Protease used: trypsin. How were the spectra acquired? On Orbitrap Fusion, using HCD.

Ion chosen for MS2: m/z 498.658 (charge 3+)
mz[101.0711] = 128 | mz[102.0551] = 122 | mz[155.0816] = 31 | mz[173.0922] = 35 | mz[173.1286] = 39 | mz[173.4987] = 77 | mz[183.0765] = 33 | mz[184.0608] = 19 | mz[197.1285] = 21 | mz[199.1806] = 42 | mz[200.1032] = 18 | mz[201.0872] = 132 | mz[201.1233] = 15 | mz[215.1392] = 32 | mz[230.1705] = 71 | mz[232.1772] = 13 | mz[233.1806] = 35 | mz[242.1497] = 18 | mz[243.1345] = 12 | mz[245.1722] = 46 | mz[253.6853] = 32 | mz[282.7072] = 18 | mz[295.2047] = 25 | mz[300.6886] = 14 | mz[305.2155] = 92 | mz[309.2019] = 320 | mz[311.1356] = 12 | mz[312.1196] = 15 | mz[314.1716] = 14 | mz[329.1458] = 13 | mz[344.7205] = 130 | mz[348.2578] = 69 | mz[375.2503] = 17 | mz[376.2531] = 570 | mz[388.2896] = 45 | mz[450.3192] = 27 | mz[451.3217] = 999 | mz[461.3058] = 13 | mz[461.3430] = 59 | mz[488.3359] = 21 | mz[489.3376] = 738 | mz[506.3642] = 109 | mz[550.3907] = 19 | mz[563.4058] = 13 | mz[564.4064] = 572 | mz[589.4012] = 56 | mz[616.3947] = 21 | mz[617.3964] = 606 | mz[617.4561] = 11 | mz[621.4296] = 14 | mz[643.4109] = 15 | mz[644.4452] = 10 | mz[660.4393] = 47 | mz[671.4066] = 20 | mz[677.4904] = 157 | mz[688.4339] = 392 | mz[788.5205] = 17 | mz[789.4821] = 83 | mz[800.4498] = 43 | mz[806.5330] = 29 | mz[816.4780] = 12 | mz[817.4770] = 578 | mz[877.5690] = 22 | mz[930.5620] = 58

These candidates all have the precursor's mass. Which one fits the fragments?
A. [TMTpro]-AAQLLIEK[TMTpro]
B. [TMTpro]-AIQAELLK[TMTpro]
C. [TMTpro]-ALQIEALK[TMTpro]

Option: B; peptide: [TMTpro]-AIQAELLK[TMTpro]. Matched b and y ions stand at 4 for A, 12 for B and 8 for C.

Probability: 0.99
Labelled peaks: 101.0711 -> imm Q; 102.0551 -> imm E; 173.0922 -> internal AE-CO; 183.0765 -> internal AE-H2O; 200.1032 -> internal QA; 201.0872 -> internal AE; 215.1392 -> internal EL-CO; 242.1497 -> internal IQ; 243.1345 -> internal EL; 282.7072 -> y_2++; 305.2155 -> intact tag; 311.1356 -> internal QAE-H2O; 314.1716 -> internal AEL; 329.1458 -> internal QAE; 348.2578 -> a_1; 376.2531 -> b_1; 451.3217 -> y_1; 461.3430 -> a_2; 489.3376 -> b_2; 564.4064 -> y_2; 589.4012 -> a_3; 617.3964 -> b_3; 660.4393 -> a_4; 671.4066 -> b_4-NH3; 677.4904 -> y_3; 688.4339 -> b_4; 788.5205 -> y_4-H2O; 789.4821 -> a_5; 800.4498 -> b_5-NH3; 806.5330 -> y_4; 817.4770 -> b_5; 877.5690 -> y_5; 930.5620 -> b_6